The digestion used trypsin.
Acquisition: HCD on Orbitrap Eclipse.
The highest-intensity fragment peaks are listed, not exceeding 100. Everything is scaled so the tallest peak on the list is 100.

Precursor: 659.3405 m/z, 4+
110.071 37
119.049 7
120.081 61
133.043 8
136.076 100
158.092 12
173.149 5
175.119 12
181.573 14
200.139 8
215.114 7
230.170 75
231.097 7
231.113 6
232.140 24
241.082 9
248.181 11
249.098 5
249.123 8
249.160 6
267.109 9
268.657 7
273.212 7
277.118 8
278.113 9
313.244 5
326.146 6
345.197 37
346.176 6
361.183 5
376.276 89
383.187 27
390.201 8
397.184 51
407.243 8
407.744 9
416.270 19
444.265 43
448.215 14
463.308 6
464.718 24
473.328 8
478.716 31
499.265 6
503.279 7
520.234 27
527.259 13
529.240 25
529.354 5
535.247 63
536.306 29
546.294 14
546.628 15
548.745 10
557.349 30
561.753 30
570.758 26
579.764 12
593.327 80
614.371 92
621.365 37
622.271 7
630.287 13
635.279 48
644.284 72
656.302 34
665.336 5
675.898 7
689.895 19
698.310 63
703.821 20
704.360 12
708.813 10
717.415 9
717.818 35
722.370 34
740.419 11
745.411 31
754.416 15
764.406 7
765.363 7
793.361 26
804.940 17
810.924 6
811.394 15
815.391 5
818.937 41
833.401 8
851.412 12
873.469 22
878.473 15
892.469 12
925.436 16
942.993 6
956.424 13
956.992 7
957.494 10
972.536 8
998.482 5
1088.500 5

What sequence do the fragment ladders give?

Taking the precursor at m/z 659.3405 with its charge of 4+, we get a neutral mass of 2633.333 Da.

We read the y series from the C-terminus, starting from water plus a proton (19.018):
y1 376.276: +357.258 = K(+229.16)
y2 536.306: +160.030 = C(+57.02)
y3 593.327: +57.021 = G
y4 722.370: +129.043 = E
y5 851.412: +129.042 = E
y6 998.482: +147.070 = F
Remainder from the last y ion to MH+: 1635.86 = an open gap

b ladder from the N-terminus, baseline proton = 1.007:
b1 345.197: +344.190 = D with the terminal +229.16
b2 444.265: +99.068 = V
b3 557.349: +113.084 = L/I
b4 614.371: +57.022 = G
b5 745.411: +131.040 = M
b6 873.469: +128.058 = Q
b7 972.536: +99.067 = V

Across the two ladders, b 972.536 to the complement of y 998.482: 664.33 = an open gap

Result: (+229.16)-DVLGMQV[gap 664.33]FEEGC(+57.02)K(+229.16), incomplete where a mass is shown. Each L may be isoleucine.

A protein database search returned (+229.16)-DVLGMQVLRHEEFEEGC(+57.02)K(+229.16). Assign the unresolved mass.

- LRHEE: calculated 664.329, observed 664.33
Its calculated mass is 2633.335 Da, and the precursor gives 2633.333.

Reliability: 99%
Annotation:
b4: 614.371
y1: 376.276
y3: 593.327
cleaved tag: 230.170
imm. F: 120.081
b2: 444.265
b12++: 818.937
imm. H: 110.071
b1: 345.197
b9++: 621.365
y4: 722.370
b5: 745.411
b3: 557.349
y2: 536.306
b6: 873.469
b10++: 689.895
a2: 416.270
b11++: 754.416
b12+++ iso1: 546.628
b12+++: 546.294
y4-H2O: 704.360
y5: 851.412
b13++: 892.469
b14++ iso1: 957.494
a5: 717.415
b7: 972.536
y5-H2O: 833.401
imm. C(cam): 133.043
b14++: 956.992
y2++: 268.657
b11+++: 503.279
y6: 998.482
a3: 529.354
Probable second peptide in the scan: (+229.16)-C(+57.02)HEHYTTEFLYNLYSSEGR, charge 4, m/z 659.56; its peaks: y1 175.119, y2 232.140, y3 361.183, y4 448.215, b2 527.259, y5 535.247, b3 656.302, y6 698.310, b4 793.361, y7 811.394, y8 925.436, b5 956.424, y9 1088.500